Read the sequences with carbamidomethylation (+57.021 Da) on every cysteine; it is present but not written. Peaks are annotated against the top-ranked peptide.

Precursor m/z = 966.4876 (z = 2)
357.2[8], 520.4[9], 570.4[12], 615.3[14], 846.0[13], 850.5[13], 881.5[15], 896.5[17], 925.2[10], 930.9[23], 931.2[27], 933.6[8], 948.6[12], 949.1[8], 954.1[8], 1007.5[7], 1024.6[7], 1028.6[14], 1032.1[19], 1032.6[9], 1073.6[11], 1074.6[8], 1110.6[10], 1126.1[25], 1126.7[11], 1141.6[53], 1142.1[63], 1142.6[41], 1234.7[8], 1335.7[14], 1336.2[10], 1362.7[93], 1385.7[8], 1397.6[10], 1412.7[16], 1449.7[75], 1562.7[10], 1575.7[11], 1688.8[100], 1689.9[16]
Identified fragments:
- 357.2: y3
- 520.4: y4
- 1362.7: y11
- 1449.7: y12
- 1562.7: y13
- 846.0: y15^2
- 881.5: y16^2
- 931.2: y17^2
- 570.4: b7
- 1412.7: b14
- 1575.7: b15
- 1688.8: b16
- 615.3: y5-H2O
- 1007.5: b11-H2O
- 1689.9: b16 isotope
First choice: AVAGAISPDGWCNIYIPK [99%]
Modified residues: only the fixed ones | Molecular formula: C88H134N22O25S | Precursor error: -0.2 ppm | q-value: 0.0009 | Protein: High-potential iron-sulfur protein (BAE27_08940, A0A1E7YW55) | Residues: 82-99 | Organism: Acidithiobacillus caldus | Order not shown by the fragments: G4-A5, P8-I14, P17-K18

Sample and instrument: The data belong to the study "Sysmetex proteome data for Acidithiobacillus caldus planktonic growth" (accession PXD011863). In terms of species, the sample is from Acidithiobacillus caldus. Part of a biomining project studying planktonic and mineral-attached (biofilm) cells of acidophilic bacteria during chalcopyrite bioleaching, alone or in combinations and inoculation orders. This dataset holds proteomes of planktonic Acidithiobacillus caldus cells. Sample conditions: material: planktonic cells. Cleavage enzyme: trypsin. Instrument: LTQ Orbitrap Elite. Low-resolution MS/MS; allow 0.5 m/z on fragment masses.